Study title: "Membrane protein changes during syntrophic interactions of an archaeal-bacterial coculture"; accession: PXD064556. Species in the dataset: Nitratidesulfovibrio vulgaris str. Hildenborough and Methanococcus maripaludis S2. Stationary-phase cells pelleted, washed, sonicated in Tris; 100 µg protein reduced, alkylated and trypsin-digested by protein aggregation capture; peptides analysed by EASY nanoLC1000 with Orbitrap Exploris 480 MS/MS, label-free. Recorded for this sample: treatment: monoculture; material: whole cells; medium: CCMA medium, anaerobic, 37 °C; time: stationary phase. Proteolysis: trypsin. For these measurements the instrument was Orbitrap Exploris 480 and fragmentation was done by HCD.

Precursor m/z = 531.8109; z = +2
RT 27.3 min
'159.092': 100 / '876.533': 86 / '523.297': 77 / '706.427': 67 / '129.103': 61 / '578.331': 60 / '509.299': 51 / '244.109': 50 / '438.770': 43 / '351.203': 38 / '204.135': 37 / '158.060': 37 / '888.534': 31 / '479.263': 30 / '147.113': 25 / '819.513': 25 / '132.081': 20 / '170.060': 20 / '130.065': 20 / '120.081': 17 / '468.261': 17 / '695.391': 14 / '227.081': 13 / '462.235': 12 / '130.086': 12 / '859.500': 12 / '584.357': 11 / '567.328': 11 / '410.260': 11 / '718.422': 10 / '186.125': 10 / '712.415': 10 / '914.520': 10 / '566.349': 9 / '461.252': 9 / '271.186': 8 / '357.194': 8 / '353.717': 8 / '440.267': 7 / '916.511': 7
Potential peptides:
* WGIKVQFGK | 0.99
Elemental formula: C52H79N13O11; Calculated monoisotopic mass: 1061.6022 Da; Error: +4.7 ppm; Explained intensity: 78%; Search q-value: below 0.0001; Observed mass: 1061.607 Da
Peak assignments:
y1: 147.113
y2: 204.135
y3: 351.203
y4: 479.263
y5: 578.331
y6: 706.427
y6 2+: 353.717
y7: 819.513
y7 2+: 410.260
y8: 876.533
y8 2+: 438.770
b2: 244.109
b3: 357.194
b5: 584.357
b6: 712.415
b8: 916.511
y1-H2O: 129.103
y1-NH3: 130.086
y2-H2O: 186.125
y4-H2O: 461.252
y4-NH3: 462.235
b4-NH3: 468.261
b5-H2O: 566.349
b5-NH3: 567.328
b6-NH3: 695.391
precursor-NH3 2+: 523.297
immonium F: 120.081
immonium W: 159.092